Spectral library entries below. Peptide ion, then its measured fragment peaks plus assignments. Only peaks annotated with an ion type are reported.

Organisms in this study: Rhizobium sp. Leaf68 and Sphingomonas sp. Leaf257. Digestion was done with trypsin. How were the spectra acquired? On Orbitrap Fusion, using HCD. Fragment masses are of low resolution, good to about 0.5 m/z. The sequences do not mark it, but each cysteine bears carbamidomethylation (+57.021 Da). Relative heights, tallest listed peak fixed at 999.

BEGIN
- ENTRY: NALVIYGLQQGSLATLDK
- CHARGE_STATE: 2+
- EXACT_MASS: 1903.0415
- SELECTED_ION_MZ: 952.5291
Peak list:
129.1 Th / 49 y1-H2O
147.2 Th / 50 y1
158.1 Th / 80 a2
186.1 Th / 276 b2
262.1 Th / 114 y2
271.1 Th / 156 a3
281.2 Th / 62 b3-H2O
299.1 Th / 999 b3
370.3 Th / 75 a4
375.2 Th / 130 y3
381.2 Th / 47 b4-NH3
398.3 Th / 621 b4
399.2 Th / 108 b4 iso1
476.3 Th / 75 y4
483.2 Th / 71 a5
494.3 Th / 54 b5-NH3
511.3 Th / 123 b5
547.4 Th / 209 y5
657.4 Th / 63 b6-NH3
660.5 Th / 71 y6
714.3 Th / 47 b7-NH3
754.0 Th / 44 y14 2+
804.5 Th / 142 y8
805.4 Th / 46 y8 iso1
844.4 Th / 75 b8
915.5 Th / 63 y9-NH3
932.5 Th / 43 y9
1043.5 Th / 52 y10-NH3
END
Match confidence: secure

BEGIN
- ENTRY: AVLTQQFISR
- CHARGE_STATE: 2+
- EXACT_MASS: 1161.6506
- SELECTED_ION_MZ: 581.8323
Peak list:
143.1 Th / 755 a2
171.1 Th / 812 b2
175.2 Th / 113 y1
262.2 Th / 290 y2
284.1 Th / 146 b3
367.2 Th / 44 b4-H2O
375.2 Th / 224 y3
380.8 Th / 258 y6-H2O 2+
385.3 Th / 83 b4
389.8 Th / 95 y6 2+
440.2 Th / 107 y7 2+
487.8 Th / 306 y8-H2O 2+
496.8 Th / 102 y8 2+
522.3 Th / 467 y4
523.5 Th / 81 y4 iso1
572.9 Th / 150 precursor-H2O 2+
632.4 Th / 62 y5-H2O
650.4 Th / 622 y5
651.4 Th / 135 y5 iso1
761.5 Th / 151 y6-NH3
762.3 Th / 42 y6-NH3 iso1
778.5 Th / 679 y6
779.5 Th / 110 y6 iso1
861.5 Th / 42 y7-H2O
879.5 Th / 999 y7
880.5 Th / 207 y7 iso1
974.6 Th / 68 y8-H2O
992.7 Th / 461 y8
993.7 Th / 120 y8 iso1
END
Match confidence: secure

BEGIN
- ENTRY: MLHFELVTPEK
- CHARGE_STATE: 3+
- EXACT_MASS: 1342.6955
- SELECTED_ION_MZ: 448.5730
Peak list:
120.1 Th / 192 Imm-F
129.1 Th / 417 y1-H2O
147.1 Th / 241 y1
227.1 Th / 273 b2-H2O
258.2 Th / 227 y2-H2O
276.2 Th / 188 y2
373.2 Th / 999 y3
374.2 Th / 224 y3 iso1
382.2 Th / 287 b3
456.3 Th / 174 y4-H2O
474.3 Th / 509 y4
475.3 Th / 209 y4 iso1
555.3 Th / 156 y5-H2O
573.3 Th / 122 y5
658.3 Th / 434 b5
659.3 Th / 239 b5 iso1
686.4 Th / 65 y6
771.4 Th / 263 b6
END
Match confidence: secure